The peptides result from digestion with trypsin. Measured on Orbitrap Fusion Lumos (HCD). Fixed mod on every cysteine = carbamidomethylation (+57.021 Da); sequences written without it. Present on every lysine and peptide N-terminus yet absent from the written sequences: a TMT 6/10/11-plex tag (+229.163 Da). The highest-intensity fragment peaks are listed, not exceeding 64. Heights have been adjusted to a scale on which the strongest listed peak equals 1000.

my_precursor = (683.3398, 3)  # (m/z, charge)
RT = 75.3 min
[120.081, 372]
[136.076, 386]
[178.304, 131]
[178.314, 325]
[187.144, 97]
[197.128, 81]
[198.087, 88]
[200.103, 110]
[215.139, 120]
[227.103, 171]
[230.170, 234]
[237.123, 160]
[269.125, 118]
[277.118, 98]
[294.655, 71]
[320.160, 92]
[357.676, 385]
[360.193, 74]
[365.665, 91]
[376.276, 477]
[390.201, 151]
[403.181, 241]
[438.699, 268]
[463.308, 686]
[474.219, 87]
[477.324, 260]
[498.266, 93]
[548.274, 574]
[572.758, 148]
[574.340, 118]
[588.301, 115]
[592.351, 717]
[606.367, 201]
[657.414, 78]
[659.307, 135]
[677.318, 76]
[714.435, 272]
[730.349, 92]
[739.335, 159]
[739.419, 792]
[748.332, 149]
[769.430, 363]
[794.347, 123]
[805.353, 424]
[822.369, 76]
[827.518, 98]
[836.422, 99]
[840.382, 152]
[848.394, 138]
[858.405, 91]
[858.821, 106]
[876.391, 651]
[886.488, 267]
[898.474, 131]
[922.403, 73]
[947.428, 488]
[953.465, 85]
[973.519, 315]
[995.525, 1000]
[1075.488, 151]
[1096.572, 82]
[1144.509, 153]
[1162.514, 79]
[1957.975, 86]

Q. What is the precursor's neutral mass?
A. First m/z − 1.00728, then × 3: 2046.998 Da.

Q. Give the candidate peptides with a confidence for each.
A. {"CPTCGAAQSFFESK": "99%"}

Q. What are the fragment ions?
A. Imm-F at 120.081 | internal-AQ at 200.103 | cleaved tag at 230.170 | internal-FE at 277.118 | y1 at 376.276 | b1 at 390.201 | y2 at 463.308 | y3-H2O at 574.340 | b3 at 588.301 | y3 at 592.351 | y4 at 739.419 | b4 at 748.332 | b5 at 805.353 | a6 at 848.394 | b6 at 876.391 | y5 at 886.488 | b7 at 947.428 | y6 at 973.519 | b8 at 1075.488 | b9-H2O at 1144.509 | b9 at 1162.514
Looks chimeric with: GLASVGLTSLQSGM(ox)DNVR (3+), giving b5 at 657.414 | b6 at 714.435 | y7 at 794.347 | b7 at 827.518 | y8 at 922.403